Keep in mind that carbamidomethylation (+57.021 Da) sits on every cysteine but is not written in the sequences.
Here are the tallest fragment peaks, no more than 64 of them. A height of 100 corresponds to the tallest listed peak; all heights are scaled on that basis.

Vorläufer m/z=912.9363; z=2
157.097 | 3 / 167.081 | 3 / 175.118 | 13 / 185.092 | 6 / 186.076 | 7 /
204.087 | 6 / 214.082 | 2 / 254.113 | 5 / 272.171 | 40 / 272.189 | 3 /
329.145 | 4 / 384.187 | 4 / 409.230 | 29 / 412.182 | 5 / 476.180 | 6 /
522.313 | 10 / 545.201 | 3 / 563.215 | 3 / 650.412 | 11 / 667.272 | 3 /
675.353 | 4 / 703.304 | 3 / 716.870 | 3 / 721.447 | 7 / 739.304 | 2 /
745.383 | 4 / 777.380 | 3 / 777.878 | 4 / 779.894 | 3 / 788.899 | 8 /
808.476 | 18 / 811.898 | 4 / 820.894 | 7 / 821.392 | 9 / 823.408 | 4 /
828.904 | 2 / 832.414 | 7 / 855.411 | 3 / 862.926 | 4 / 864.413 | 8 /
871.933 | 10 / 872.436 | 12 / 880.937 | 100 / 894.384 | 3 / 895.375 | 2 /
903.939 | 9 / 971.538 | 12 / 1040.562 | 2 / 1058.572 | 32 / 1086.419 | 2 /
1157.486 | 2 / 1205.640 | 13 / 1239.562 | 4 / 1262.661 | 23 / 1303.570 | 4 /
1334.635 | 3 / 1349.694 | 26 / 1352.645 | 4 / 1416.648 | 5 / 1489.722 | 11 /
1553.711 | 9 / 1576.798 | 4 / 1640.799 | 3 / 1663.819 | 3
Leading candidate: PSSGM(+15.99)SGFSYSAKIHPR
Match probability: 99%
Modifications: oxidation on M5
Formula: C79H121N23O25S
Monoisotopic mass: 1823.8625 Da
Mass error: -2.4 ppm
Intensity explained: 83%
Bond coverage: 16 of 16
Residues whose order the peaks leave open: none
Fragment ions:
| m/z | ion |
|---|---|
| 880.937 | parent-64^2 |
| 272.171 | y2 |
| 1058.572 | y9 |
| 409.230 | y3 |
| 1349.694 | y12 |
| 1262.661 | y11 |
| 808.476 | y7 |
| 1205.640 | y10 |
| 175.118 | y1 |
| 971.538 | y8 |
| 650.412 | y5 |
| 522.313 | y4 |
| 903.939 | parent-18^2 |
| 821.392 | y15^2 M+1 |
| 1553.711 | b15 |
| 864.413 | y16^2 |
| 788.899 | y15-64^2 |
| 820.894 | y15^2 |
| 832.414 | y16-64^2 |
| 721.447 | y6 |
| 476.180 | b5 |
| 185.092 | b2 |
| 1416.648 | b14 |
| 412.182 | b5-64 |
| 254.113 | b3-18 |
| 329.145 | b4 |
| 777.878 | y14^2 M+1 |
| 745.383 | y14-64^2 |
| 1303.570 | b13 |
| 1352.645 | b14-64 |
| 675.353 | y12^2 |
| 1239.562 | b13-64 |
| 157.097 | a2 |
| 167.081 | b2-18 |
| 1663.819 | y16-64 |
| 777.380 | y14^2 |
| 855.411 | y16-18^2 |
| 545.201 | b6-18 |
| 563.215 | b6 |
| 703.304 | b8-64 |
| 1040.562 | y9-18 |
| 1086.419 | b11-18 |

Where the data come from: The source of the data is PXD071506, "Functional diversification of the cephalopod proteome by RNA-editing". The study covers Homo sapiens and Doryteuthis pealeii. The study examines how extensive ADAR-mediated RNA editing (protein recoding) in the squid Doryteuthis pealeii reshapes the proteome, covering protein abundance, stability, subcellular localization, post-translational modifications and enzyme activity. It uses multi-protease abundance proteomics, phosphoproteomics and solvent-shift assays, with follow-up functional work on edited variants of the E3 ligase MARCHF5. Protease for the digest: trypsin. MS2 spectra: HCD, acquired on Orbitrap Exploris 480.